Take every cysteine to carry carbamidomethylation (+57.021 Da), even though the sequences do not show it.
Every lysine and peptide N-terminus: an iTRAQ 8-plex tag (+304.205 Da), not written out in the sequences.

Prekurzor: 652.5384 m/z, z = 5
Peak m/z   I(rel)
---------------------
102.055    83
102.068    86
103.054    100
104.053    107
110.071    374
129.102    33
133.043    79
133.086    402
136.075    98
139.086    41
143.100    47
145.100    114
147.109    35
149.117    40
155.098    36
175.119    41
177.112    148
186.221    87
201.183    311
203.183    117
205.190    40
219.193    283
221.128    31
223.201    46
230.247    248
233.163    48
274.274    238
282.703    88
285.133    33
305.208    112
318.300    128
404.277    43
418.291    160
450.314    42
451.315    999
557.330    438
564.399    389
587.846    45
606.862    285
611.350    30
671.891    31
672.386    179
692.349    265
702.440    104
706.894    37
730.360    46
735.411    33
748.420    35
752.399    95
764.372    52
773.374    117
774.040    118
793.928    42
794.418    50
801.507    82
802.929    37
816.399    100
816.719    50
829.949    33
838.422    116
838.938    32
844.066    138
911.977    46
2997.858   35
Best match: LVRPEVDVMCTAFHDNEETFLK
Confidence in the match: 99%
Could also be: none
Matched intensity: 50%
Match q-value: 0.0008
From protein: Albumin (ALB, P02768)
Residues: 139-160
Taxon: Homo sapiens
Measured neutral mass: 3257.656 Da
Fragment assignments:
451.32 → y1
557.33 → b7²⁺
564.40 → y2
110.07 → imm(H)
606.86 → b8²⁺
692.35 → b15³⁺
672.39 → b9²⁺
418.29 → b1
773.37 → b17³⁺
104.05 → imm(M)
816.40 → b18³⁺
752.40 → b10²⁺
282.70 → y2²⁺
102.06 → imm(E)
133.04 → imm(C(cam))
794.42 → b11-NH3²⁺
911.98 → b13²⁺
730.36 → b16³⁺
793.93 → b11-H2O²⁺
802.93 → b11²⁺
285.13 → internal FH

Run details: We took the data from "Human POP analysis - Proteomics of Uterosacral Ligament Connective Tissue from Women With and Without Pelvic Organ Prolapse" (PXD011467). The sample was prepared from Homo sapiens. Recorded for this sample: material: uterosacral ligament connective tissue. Digest: trypsin. Data were collected on Q Exactive.